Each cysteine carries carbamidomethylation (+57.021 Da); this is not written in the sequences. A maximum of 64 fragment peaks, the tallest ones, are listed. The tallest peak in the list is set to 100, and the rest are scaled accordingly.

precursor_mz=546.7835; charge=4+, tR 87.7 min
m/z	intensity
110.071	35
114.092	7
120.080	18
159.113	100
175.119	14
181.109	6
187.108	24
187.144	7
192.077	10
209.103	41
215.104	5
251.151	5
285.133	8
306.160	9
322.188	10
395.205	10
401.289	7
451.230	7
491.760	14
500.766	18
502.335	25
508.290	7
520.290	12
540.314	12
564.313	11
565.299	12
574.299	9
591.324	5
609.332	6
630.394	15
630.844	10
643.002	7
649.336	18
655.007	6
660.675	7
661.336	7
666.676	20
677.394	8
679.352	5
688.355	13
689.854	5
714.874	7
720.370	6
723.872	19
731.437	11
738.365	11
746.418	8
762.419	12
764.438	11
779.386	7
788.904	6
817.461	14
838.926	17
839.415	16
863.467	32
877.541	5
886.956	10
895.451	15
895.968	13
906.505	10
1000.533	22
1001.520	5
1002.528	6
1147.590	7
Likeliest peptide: SVAHITEADLFHTIETLMR
How sure: firm, 99%
PTMs: none; Elemental formula: C96H154N26O30S; Precursor error: +0.2 ppm; Matched intensity: 72%; Bonds covered: 16 of 18; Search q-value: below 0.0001; Taxon: Mus musculus; Neutral mass: 2183.105 Da
Peak identities: H immonium at 110.071, F immonium at 120.080, a2 at 159.113, y1 at 175.119, int. AH-28 at 181.109, b2 at 187.108, int. AH at 209.103, int. HI at 251.151, int. FH at 285.133, y2 at 306.160, int. AHI at 322.188, b4 at 395.205, y8-18(2+) at 491.760, y8(2+) at 500.766, b5 at 508.290, y4 at 520.290, y9-18(2+) at 565.299, y9(2+) at 574.299, b6-18 at 591.324, b6 at 609.332, y10(2+) at 630.844, y16(3+) at 643.002, y5 at 649.336, b12(2+) at 661.336, y17(3+) at 666.676, y11-18(2+) at 679.352, y11(2+) at 688.355, y12-18(2+) at 714.874, b7-18 at 720.370, y12(2+) at 723.872, b7 at 738.365, y6 at 762.419, y13-18(2+) at 779.386, y14(2+) at 838.926, y7 at 863.467, y15-17(2+) at 886.956, y15(2+) at 895.451, y8 at 1000.533, y9 at 1147.590
Likely interfering peptide: DVVHILSAATQTLLR (3+), giving b2 at 215.104, y3 at 401.289, b4 at 451.230, y4 at 502.335, b5 at 564.313, y5 at 630.394, y6 at 731.437, b9 at 906.505

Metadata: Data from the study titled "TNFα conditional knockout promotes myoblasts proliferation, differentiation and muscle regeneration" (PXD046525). The sample was prepared from Mus musculus. Proteins were subjected to digestion with trypsin. Instrument: Orbitrap Exploris 480 (fragmentation by HCD).